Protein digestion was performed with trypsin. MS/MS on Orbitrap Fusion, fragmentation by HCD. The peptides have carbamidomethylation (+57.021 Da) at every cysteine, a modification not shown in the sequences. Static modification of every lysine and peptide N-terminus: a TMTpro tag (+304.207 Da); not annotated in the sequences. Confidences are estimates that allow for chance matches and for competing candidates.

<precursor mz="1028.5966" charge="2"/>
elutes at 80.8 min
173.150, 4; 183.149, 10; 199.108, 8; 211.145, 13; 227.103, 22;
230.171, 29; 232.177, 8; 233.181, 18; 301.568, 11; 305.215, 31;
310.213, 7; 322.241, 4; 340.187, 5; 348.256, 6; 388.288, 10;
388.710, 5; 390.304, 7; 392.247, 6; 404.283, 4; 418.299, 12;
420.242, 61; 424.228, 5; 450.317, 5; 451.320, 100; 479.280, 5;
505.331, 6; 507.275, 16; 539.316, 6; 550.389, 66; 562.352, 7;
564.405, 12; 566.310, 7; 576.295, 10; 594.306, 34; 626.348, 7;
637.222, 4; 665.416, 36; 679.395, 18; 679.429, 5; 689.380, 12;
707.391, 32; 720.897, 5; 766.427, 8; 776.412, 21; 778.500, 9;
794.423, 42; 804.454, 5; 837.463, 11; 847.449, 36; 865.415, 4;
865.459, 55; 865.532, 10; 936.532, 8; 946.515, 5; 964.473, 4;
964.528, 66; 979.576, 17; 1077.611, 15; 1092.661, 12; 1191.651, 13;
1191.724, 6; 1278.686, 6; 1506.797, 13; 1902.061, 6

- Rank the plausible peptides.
  DSSLSAVLNSIDVK - confident, 99%

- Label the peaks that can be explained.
  * 451.320 = y1
* 550.389 = y2
* 665.416 = y3
* 778.500 = y4
* 865.532 = y5
* 979.576 = y6
* 1092.661 = y7
* 1191.724 = y8
* 420.242 = b1
* 507.275 = b2
* 594.306 = b3
* 707.391 = b4
* 794.423 = b5
* 865.459 = b6
* 964.528 = b7
* 1077.611 = b8
* 1191.651 = b9
* 1278.686 = b10
* 1506.797 = b12
* 576.295 = b3-H2O
* 689.380 = b4-H2O
* 776.412 = b5-H2O
* 847.449 = b6-H2O
* 946.515 = b7-H2O
* 392.247 = a1
* 479.280 = a2
* 566.310 = a3
* 679.395 = a4
* 766.427 = a5
* 837.463 = a6
* 936.532 = a7
* 305.215 = whole tag

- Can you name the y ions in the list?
  y1, y2, y3, y4, y5, y6, y7 and y8.

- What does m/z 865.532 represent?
  Identity of m/z 865.532: y5 - the last 5 residues (SIDVK), charge 1+.

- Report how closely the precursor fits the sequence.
  Expected m/z 1028.5927; deviation +3.8 ppm.

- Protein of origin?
  Ryanodine receptor 2 (Ryr2, B0LPN4), residues 4679 to 4692; the same sequence is also encoded elsewhere (other genes: 1).